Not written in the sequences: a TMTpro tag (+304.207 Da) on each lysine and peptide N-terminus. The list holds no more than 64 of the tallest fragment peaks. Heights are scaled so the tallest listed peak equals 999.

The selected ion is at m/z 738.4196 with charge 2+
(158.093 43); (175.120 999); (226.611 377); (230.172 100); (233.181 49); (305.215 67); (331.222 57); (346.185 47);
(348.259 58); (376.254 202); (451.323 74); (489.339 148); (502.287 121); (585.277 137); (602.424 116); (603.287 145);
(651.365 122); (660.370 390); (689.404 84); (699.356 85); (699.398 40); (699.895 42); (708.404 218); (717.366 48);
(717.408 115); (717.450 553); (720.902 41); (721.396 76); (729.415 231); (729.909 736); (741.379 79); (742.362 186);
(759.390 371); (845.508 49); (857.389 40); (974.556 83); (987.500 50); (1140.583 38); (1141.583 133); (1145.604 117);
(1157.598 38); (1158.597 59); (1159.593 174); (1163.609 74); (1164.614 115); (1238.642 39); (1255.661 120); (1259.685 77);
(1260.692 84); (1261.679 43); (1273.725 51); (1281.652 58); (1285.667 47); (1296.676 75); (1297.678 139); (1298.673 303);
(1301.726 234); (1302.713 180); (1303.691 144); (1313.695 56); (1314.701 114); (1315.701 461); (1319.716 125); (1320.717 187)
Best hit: ALLDQEGNRR
ID confidence: 99%
Monoisotopic mass: 1474.8177 Da
Precursor mass error: +4.7 ppm
Intensity explained: 48%
Backbone bonds with an ion: 8 of 9
From protein: RAS guanyl-releasing protein 2 (Rasgrp2, Q9QUG9)
Location: 105-114
Species: Mus musculus
Observed mass: 1474.825 Da
Residues whose order the peaks leave open: G7-N8
Ions assigned:
(158.093 43) "y1-17"; (175.120 999) "y1"; (226.611 377) "unknown"; (230.172 100) "unknown"; (233.181 49) "unknown"; (305.215 67) "whole tag"; (331.222 57) "y2"; (346.185 47) "unknown";
(348.259 58) "a1"; (376.254 202) "b1"; (451.323 74) "unknown"; (489.339 148) "b2"; (502.287 121) "y4"; (585.277 137) "unknown"; (602.424 116) "b3"; (603.287 145) "unknown";
(651.365 122) "b9^2"; (660.370 390) "unknown"; (689.404 84) "unknown"; (699.356 85) "unknown"; (699.398 40) "unknown"; (699.895 42) "unknown"; (708.404 218) "unknown"; (717.366 48) "unknown";
(717.408 115) "unknown"; (717.450 553) "b4"; (720.902 41) "unknown"; (721.396 76) "unknown"; (729.415 231) "precursor-18^2"; (729.909 736) "precursor-17^2"; (741.379 79) "y6-18"; (742.362 186) "y6-17";
(759.390 371) "y6"; (845.508 49) "b5"; (857.389 40) "y7-17"; (974.556 83) "b6"; (987.500 50) "y8"; (1140.583 38) "unknown"; (1141.583 133) "unknown"; (1145.604 117) "unknown";
(1157.598 38) "unknown"; (1158.597 59) "unknown"; (1159.593 174) "unknown"; (1163.609 74) "unknown"; (1164.614 115) "unknown"; (1238.642 39) "unknown"; (1255.661 120) "unknown"; (1259.685 77) "unknown";
(1260.692 84) "unknown"; (1261.679 43) "unknown"; (1273.725 51) "a9"; (1281.652 58) "unknown"; (1285.667 47) "unknown"; (1296.676 75) "unknown"; (1297.678 139) "unknown"; (1298.673 303) "unknown";
(1301.726 234) "b9"; (1302.713 180) "unknown"; (1303.691 144) "unknown"; (1313.695 56) "unknown"; (1314.701 114) "unknown"; (1315.701 461) "unknown"; (1319.716 125) "unknown"; (1320.717 187) "unknown"

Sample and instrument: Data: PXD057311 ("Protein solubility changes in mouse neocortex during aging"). Origin (species): Mus musculus. Sample details: run type: fraction series; material: neocortex; fraction: basic pH fraction 64. Proteolysis was carried out with trypsin. Fragmentation: HCD; instrument: Orbitrap Exploris 480.